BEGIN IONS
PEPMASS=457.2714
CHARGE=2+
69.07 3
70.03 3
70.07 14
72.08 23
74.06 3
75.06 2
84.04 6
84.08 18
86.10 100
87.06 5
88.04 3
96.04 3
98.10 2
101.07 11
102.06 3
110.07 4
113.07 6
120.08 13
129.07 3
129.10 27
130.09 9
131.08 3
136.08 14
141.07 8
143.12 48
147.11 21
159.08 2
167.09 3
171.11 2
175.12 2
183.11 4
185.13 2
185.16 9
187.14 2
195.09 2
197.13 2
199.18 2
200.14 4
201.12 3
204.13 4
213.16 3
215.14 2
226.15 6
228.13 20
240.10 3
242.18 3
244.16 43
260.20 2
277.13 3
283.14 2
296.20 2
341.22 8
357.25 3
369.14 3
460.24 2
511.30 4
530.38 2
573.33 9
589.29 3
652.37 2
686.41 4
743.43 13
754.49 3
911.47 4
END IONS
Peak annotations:
ion	m/z
y1 +K	147.11
y2 +P	244.16
y4 +TD	460.24
y5 +I	573.33
y6 +I	686.41
y7 +G	743.43
b1 +[Carbamidomethyl]-L	171.11
b2 +G	228.13
b3 +I	341.22
y1-H2O	129.10
y1-NH3	130.09
y2-H2O	226.15
a1	143.12
a2	200.14
internal IT-CO	187.14
internal IT-H2O	197.13
internal IT	215.14
P immonium	70.07
T immonium	74.06
K-NH3 immonium	84.08
L/I immonium	86.10
D immonium	88.04
Possible peptides:
1. [Carbamidomethyl]-LGIITDPK 90%
Mods: carbamidomethylation on the N-terminus | Chemical formula: C41H72N10O13 | Monoisotopic mass: 912.5280 Da | Precursor error: +0.2 ppm | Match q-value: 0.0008 | Organism: Flavobacterium johnsoniae | Observed mass: 912.528 Da

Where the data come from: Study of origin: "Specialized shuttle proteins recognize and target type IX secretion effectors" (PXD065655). Sampled organism(s): Flavobacterium johnsoniae. Recorded for this sample: strain: CJ1827 (streptomycin-resistant derivative of ATCC 17061); material: cell lysate; medium: Casitone Yeast Extract (CYE); extract: anti-GFP co-immunoprecipitation after DSSO cross-linking. Proteolysis: trypsin. Instrument of acquisition: Q Exactive Plus. Where isotope peaks gave a fragment's charge, it was converted to its singly charged m/z.